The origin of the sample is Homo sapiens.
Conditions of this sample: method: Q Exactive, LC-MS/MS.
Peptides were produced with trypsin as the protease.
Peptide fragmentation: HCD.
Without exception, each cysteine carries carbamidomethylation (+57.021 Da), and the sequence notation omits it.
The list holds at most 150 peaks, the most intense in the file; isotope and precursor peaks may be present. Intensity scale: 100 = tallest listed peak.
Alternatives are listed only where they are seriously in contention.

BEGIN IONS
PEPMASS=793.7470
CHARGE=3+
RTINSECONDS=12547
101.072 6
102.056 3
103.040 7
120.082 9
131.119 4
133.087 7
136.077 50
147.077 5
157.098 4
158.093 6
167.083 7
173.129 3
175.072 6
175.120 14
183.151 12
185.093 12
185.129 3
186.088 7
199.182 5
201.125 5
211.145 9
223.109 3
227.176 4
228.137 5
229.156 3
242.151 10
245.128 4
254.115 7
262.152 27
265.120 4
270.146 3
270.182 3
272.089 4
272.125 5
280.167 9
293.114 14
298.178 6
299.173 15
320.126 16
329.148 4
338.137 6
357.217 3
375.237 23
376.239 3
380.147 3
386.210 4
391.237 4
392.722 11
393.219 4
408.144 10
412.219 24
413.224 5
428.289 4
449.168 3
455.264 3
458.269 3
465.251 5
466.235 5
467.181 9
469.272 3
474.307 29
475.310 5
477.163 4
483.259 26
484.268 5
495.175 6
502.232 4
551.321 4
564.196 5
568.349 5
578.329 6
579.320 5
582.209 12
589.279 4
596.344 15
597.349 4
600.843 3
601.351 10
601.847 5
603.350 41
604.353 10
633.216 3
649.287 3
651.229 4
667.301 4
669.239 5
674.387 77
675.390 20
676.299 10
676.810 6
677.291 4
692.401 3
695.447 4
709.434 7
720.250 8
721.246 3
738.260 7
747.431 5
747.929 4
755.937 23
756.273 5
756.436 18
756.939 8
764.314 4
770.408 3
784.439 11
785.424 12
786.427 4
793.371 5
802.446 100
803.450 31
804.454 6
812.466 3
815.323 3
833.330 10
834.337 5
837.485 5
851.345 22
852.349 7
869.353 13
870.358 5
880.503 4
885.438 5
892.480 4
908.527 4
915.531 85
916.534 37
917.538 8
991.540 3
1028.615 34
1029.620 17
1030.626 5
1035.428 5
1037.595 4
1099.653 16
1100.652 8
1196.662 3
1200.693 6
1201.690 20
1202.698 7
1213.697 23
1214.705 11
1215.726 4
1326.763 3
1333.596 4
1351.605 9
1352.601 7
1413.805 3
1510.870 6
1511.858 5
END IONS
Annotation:
| m/z | ion |
|---|---|
| 175.120 | y1 +R |
| 262.152 | y2 +S |
| 375.237 | y3 +L |
| 474.307 | y4 +V |
| 603.350 | y5 +E |
| 674.387 | y6 +A |
| 802.446 | y7 +Q |
| 915.531 | y8 +L |
| 458.269 | y8++ |
| 1028.615 | y9 +L |
| 1099.653 | y10 +A |
| 1213.697 | y11 +N |
| 1413.805 | y13 +SI |
| 1510.870 | y14 +P |
| 755.937 | y14++ |
| 175.072 | b2 +SS |
| 338.137 | b3 +Y |
| 467.181 | b4 +E |
| 582.209 | b5 +D |
| 669.239 | b6 +S |
| 869.353 | b8 +SL |
| 1351.605 | b13 |
| 158.093 | y1-NH3 |
| 245.128 | y2-NH3 |
| 784.439 | y7-H2O |
| 785.424 | y7-NH3 |
| 392.722 | y7-H2O++ |
| 1196.662 | y11-NH3 |
| 747.431 | y14-NH3++ |
| 320.126 | b3-H2O |
| 449.168 | b4-H2O |
| 564.196 | b5-H2O |
| 651.229 | b6-H2O |
| 738.260 | b7-H2O |
| 851.345 | b8-H2O |
| 1035.428 | b10-H2O |
| 1333.596 | b13-H2O |
| 147.077 | a2 |
| 157.098 | int(PS-CO) |
| 167.083 | int(PS-H2O) |
| 173.129 | int(SL-CO) |
| 183.151 | int(LP-CO) |
| 185.093 | int(PS) |
| 185.129 | int(AL) |
| 186.088 | int(NA) |
| 199.182 | int(LL-CO) |
| 201.125 | int(SL) |
| 211.145 | int(LP) |
| 227.176 | int(LL) |
| 228.137 | int(IN) |
| 242.151 | int(LQ) |
| 265.120 | int(YE-CO) |
| 280.167 | int(SLP-H2O) |
| 293.114 | int(YE) |
| 298.178 | int(SLP) |
| 299.173 | int(INA) |
| 329.148 | int(QAE) |
| 380.147 | int(SYE) |
| 408.144 | int(YED) |
| 412.219 | int(PSIN) |
| 483.259 | int(PSINA) |
| 495.175 | int(SYED) |
| 596.344 | int(PSINAL) |
| 101.072 | imm Q |
| 102.056 | imm E |
| 136.077 | imm Y |
| 376.239 | y3 M+1 |
| 413.224 | int(PSIN) M+1 |
| 475.310 | y4 M+1 |
| 597.349 | int(PSINAL) M+1 |
| 604.353 | y5 M+1 |
| 675.390 | y6 M+1 |
| 747.929 | y14-NH3++ M+1 |
| 756.436 | y14++ M+1 |
| 756.939 | y14++ M+2 |
| 786.427 | y7-NH3 M+1 |
| 803.450 | y7 M+1 |
| 804.454 | y7 M+2 |
| 852.349 | b8-H2O M+1 |
| 870.358 | b8 M+1 |
| 916.534 | y8 M+1 |
| 917.538 | y8 M+2 |
| 1029.620 | y9 M+1 |
| 1030.626 | y9 M+2 |
| 1100.652 | y10 M+1 |
| 1214.705 | y11 M+1 |
| 1352.601 | b13 M+1 |
Proposed peptide: SSYEDSSLPSINALLQAEVLSR [0.99]
Modified residues: none | Calculated mass: 2378.1965 Da | Precursor mass error: +9.5 ppm | Matched intensity: 79% | Source protein: Hepatocyte nuclear factor 4-alpha (HNF4A, P41235) | Protein's organism: Homo sapiens | Precursor neutral mass: 2378.219 Da